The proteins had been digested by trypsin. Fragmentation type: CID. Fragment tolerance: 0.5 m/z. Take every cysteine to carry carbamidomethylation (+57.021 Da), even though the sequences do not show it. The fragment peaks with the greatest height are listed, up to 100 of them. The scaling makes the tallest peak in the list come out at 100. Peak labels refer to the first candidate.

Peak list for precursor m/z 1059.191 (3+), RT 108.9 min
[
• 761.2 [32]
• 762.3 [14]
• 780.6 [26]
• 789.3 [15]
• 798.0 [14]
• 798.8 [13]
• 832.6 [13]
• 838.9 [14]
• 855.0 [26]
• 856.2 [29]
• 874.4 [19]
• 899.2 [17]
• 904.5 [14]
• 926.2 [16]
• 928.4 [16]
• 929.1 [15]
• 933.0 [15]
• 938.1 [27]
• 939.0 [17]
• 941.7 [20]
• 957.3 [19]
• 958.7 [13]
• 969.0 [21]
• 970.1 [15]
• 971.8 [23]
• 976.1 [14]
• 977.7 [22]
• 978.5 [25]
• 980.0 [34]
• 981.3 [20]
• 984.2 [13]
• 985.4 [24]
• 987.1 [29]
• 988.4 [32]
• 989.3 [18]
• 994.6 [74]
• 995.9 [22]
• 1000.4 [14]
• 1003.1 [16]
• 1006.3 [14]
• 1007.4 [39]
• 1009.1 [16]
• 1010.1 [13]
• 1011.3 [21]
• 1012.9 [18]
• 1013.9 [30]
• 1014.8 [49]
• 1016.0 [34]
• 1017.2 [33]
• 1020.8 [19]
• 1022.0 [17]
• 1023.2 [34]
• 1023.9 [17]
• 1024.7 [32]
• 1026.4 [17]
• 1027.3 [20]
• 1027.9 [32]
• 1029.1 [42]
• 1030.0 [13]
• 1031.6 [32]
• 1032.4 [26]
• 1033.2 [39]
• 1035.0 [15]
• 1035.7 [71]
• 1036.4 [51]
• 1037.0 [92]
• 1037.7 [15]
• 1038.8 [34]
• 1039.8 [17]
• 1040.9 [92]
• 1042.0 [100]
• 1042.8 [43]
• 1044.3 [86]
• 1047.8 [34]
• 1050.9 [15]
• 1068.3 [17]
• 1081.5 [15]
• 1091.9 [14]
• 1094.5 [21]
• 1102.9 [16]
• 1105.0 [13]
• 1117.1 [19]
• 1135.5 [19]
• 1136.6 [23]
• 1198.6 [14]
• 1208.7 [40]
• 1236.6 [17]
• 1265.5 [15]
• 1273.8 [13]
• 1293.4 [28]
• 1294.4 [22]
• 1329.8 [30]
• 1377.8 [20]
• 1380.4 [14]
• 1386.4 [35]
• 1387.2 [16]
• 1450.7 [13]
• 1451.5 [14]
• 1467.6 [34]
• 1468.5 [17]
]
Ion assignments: 761.2 = y6; 874.4 = y7; 988.4 = y8; 1135.5 = y9; 1236.6 = y10; 1293.4 = y11; 1380.4 = y12; 1467.6 = y13; 976.1 = y17(2+); 1068.3 = y19(2+); 926.2 = b8; 855.0 = b15(2+); 1094.5 = b20(2+); 1265.5 = b23(2+); 1329.8 = b24(2+); 1386.4 = b25(2+); 762.3 = y6 M+1; 989.3 = y8 M+1; 1294.4 = y11 M+1; 1468.5 = y13 M+1
Shortlist:
1. EDPLKDLN[Deamidated]DLAQELISSGTFNIDQIEEK (moderate, 65%)
2. EDPLKDLNDLAQ[Deamidated]ELISSGTFNIDQIEEK (very weak, 20%)
The doubt is over which residue is modified.